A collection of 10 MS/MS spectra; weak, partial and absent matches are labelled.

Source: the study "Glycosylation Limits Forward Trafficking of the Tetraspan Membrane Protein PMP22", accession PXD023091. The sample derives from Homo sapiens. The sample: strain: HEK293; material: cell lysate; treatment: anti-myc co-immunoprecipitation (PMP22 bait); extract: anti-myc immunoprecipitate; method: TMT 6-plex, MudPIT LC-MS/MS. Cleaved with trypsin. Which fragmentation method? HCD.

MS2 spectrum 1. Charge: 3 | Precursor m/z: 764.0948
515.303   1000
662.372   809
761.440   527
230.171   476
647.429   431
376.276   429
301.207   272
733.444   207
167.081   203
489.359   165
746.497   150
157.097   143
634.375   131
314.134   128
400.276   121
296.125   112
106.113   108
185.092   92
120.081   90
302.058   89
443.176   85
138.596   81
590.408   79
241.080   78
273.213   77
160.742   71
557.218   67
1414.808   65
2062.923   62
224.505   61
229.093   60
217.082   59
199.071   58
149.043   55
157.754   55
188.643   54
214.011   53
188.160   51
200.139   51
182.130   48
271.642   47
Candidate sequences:
- (tmt)-AVDFVPSEENNLVGTLK(tmt), probability 0.99
Matched peaks:
imm. F 120.081
internal VG 157.097
internal PS-H2O 167.081
internal PS 185.092
y1(2+) 188.643
internal SE-H2O 199.071
internal SE 217.082
internal NN 229.093
whole tag 230.171
a1 273.213
internal PSE-H2O 296.125
b1 301.207
internal PSE 314.134
y1 376.276
b2 400.276
internal PSEE 443.176
y2 489.359
b3 515.303
internal PSEEN 557.218
y3 590.408
a4 634.375
y4 647.429
b4 662.372
a5 733.444
y5 746.497
b5 761.440

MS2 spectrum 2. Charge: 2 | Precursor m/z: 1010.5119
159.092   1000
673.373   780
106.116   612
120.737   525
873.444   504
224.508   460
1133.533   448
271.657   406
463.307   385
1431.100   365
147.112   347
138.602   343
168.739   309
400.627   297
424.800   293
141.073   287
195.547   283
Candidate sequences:
- (tmt)-REGTRGSSWSAQ(deam)NTPR, probability 0.55
- (tmt)-REGTRGSSWSAQN(deam)TPR, probability 0.05
Matched peaks, assuming the first:
imm. W 159.092
b4 673.373

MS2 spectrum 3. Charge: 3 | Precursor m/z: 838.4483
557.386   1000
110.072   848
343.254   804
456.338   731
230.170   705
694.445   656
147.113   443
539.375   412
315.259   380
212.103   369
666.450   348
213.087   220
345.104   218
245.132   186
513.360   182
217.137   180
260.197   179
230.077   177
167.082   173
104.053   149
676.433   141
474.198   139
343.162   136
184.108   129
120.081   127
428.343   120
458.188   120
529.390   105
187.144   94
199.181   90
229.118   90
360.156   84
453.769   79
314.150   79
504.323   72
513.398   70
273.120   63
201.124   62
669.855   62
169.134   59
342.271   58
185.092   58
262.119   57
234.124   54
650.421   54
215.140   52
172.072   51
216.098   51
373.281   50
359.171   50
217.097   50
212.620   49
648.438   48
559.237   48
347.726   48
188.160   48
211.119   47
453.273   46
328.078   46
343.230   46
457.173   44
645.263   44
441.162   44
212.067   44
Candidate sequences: no reliable match

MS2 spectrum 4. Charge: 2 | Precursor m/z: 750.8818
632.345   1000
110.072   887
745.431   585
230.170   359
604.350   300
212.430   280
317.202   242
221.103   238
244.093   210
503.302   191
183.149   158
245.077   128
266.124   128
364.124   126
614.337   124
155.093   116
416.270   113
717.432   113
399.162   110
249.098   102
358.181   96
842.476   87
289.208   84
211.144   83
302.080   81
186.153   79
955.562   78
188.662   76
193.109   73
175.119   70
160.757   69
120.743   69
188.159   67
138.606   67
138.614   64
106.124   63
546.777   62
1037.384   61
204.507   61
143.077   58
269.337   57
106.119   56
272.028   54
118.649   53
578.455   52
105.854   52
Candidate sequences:
- (tmt)-SVSELPIM(ox)HQD, probability 0.99
Matched peaks:
imm. H 110.072
internal LP-CO 183.149
internal LP 211.144
whole tag 230.170
y2-H2O 244.093
y2-NH3 245.077
internal HQ 266.124
a1 289.208
b1 317.202
internal PIM(ox) 358.181
y3 399.162
b2 416.270
b3 503.302
a4 604.350
b4-H2O 614.337
b4 632.345
a5 717.432
b5 745.431
b6 842.476
b7 955.562

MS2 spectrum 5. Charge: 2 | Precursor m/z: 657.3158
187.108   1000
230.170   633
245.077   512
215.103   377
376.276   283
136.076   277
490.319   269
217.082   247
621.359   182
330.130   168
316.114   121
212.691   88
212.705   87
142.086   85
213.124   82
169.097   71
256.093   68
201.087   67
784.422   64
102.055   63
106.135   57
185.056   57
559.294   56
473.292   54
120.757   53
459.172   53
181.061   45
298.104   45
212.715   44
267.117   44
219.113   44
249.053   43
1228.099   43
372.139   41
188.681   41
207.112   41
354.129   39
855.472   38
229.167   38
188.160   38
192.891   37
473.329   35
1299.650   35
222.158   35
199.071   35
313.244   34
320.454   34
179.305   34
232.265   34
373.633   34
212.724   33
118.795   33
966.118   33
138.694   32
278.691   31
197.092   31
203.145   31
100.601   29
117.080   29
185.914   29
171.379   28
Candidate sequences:
- DVDEAYMNK(tmt), probability 0.99
Matched peaks:
imm. E 102.055
imm. Y 136.076
a2 187.108
b2-H2O 197.092
internal EA 201.087
b2 215.103
internal DE-CO 217.082
whole tag 230.170
internal DE 245.077
internal DEA-H2O 298.104
internal DEA 316.114
b3 330.130
y1 376.276
b4 459.172
y2-NH3 473.292
y2 490.319
y3 621.359
y4 784.422

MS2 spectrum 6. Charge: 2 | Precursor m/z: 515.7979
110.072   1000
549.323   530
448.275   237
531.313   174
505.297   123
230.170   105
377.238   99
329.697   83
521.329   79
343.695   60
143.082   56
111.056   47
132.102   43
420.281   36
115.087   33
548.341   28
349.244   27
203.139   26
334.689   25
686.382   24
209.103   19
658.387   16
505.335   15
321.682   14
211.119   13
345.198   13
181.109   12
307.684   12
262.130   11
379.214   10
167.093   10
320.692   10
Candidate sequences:
- (tmt)-FATHAAAL, probability 0.99
Matched peaks:
imm. H 110.072
internal AA-CO 115.087
y1 132.102
internal AA 143.082
internal HA-CO 181.109
y2 203.139
internal HA 209.103
whole tag 230.170
b4-H2O(2+) 334.689
b4(2+) 343.695
a1 349.244
b1 377.238
b5(2+) 379.214
a2 420.281
b2 448.275
a3 521.329
b3-H2O 531.313
b3 549.323
a4 658.387
b4 686.382

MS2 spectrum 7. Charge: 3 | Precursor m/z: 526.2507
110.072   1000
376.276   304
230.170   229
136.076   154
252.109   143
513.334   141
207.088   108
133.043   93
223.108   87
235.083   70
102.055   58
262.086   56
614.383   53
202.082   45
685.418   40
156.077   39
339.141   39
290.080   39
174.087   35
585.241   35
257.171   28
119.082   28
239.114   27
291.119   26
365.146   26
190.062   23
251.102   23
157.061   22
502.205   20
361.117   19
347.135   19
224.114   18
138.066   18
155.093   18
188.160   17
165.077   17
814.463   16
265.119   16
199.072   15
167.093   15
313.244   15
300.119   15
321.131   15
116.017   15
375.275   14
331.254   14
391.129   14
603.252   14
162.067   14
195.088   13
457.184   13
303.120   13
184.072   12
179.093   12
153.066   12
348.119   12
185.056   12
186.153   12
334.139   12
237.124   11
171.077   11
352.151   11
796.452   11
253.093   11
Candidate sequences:
- HNSYTC(cam)EATHK(tmt), probability 0.99
Matched peaks:
imm. E 102.055
imm. H 110.072
imm. C(cam) 133.043
imm. Y 136.076
internal NS-CO 174.087
internal NS-H2O 184.072
internal NS 202.082
internal SY-CO 223.108
a2 224.114
whole tag 230.170
b2-NH3 235.083
internal YT-CO 237.124
internal TH 239.114
internal SY 251.102
b2 252.109
y2(2+) 257.171
internal TC(cam) 262.086
internal YT 265.119
internal C(cam)E 290.080
b3-H2O 321.131
internal SYT-H2O 334.139
b3 339.141
internal NSY-H2O 347.135
internal SYT 352.151
internal C(cam)EA 361.117
internal NSY 365.146
y1 376.276
internal TC(cam)E 391.129
b4 502.205
y2 513.334
b5-H2O 585.241
b5 603.252
y3 614.383
y4 685.418
y5-H2O 796.452
y5 814.463

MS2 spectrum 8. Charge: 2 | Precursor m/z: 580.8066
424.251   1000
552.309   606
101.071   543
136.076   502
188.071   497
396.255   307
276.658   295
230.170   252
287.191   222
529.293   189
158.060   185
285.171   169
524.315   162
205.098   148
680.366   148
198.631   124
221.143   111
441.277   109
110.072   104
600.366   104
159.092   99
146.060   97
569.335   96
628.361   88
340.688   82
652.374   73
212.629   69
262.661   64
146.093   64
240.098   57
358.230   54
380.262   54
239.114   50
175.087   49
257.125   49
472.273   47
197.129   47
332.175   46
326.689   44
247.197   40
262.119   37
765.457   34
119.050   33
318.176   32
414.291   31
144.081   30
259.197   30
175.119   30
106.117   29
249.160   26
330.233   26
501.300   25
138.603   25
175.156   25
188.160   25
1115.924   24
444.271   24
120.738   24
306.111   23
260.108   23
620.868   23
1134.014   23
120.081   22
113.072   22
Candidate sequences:
- (tmt)-GHQQLYW, probability 0.90
Matched peaks:
imm. Q 101.071
imm. H 110.072
imm. Y 136.076
imm. W 159.092
y1 205.098
whole tag 230.170
internal QQ 257.125
a1 259.197
b1 287.191
b4-NH3(2+) 332.175
b4(2+) 340.688
a2 396.255
b2 424.251
a3 524.315
b3 552.309
a4 652.374
b4 680.366

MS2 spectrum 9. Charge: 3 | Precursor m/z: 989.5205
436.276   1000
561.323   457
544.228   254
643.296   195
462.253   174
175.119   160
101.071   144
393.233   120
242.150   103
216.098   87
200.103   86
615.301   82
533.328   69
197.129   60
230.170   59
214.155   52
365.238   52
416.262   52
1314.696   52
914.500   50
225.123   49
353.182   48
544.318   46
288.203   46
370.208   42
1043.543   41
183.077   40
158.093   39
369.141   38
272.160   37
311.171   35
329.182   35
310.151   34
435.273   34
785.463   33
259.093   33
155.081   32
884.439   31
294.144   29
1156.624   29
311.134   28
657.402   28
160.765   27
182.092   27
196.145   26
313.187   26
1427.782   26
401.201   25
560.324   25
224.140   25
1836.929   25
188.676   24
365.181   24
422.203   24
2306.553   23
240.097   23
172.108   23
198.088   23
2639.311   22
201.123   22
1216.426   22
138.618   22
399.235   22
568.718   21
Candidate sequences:
- (tmt)-YC(triox)VQLSQIQAQISALEEQLQQIR, probability 0.90
Matched peaks:
imm. Q 101.071
y1-NH3 158.093
y1 175.119
whole tag 230.170
internal ISA 272.160
y2 288.203
internal QLS-H2O 311.171
internal IQA 313.187
internal QLS 329.182
a1 365.238
internal QIQ 370.208
b1 393.233
y3-NH3 399.235
internal SALE 401.201
y3 416.262
b2 544.228
y4 544.318
a3 615.301
b3 643.296
y5 657.402
y6 785.463
b5 884.439
y7 914.500
y8 1043.543
y9 1156.624
y11 1314.696
y12 1427.782

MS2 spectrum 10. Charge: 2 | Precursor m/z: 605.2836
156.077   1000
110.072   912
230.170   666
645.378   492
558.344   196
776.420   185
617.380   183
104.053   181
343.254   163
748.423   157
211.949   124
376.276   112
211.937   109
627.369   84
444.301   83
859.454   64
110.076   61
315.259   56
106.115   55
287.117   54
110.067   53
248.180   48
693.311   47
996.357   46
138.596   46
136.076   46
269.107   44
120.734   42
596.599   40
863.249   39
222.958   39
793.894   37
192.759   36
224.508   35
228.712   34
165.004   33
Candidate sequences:
- (tmt)-LTNSMM(ox)MH, probability 0.95
Matched peaks:
imm. M 104.053
imm. H 110.072
y1 156.077
whole tag 230.170
y2-H2O 269.107
y2 287.117
a1 315.259
b1 343.254
b2 444.301
b3 558.344
a4 617.380
b4-H2O 627.369
b4 645.378
a5 748.423
b5 776.420
b6-CH4SO 859.454